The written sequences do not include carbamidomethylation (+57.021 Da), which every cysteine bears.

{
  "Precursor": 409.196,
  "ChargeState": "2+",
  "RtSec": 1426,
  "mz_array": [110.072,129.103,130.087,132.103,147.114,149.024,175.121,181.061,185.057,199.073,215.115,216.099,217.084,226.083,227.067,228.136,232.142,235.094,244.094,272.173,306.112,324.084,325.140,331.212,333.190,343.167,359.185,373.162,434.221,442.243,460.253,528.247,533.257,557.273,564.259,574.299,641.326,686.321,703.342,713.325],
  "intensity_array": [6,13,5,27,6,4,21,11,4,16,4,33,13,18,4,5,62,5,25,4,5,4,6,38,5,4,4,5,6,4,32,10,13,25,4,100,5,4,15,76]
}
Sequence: NENEVGR (prob. 99%)
Modified residues: none
Protein: GDP-mannose 4,6 dehydratase (GMDS, O60547)
Taxon: Homo sapiens
Order not shown by the fragments: none
Labelled peaks: y1 (175.121) | y2 (232.142) | y3 (331.212) | y4 (460.253) | y5 (574.299) | y6 (703.342) | b2 (244.094) | y2-NH3 (215.115) | y4-H2O (442.243) | y5-NH3 (557.273) | y6-NH3 (686.321) | y6-H2O++ (343.167) | b2-H2O (226.083) | b2-NH3 (227.067) | a2 (216.099)

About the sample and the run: The biological material was derived from Homo sapiens. Digestion protease: trypsin. Precursors were fragmented using HCD.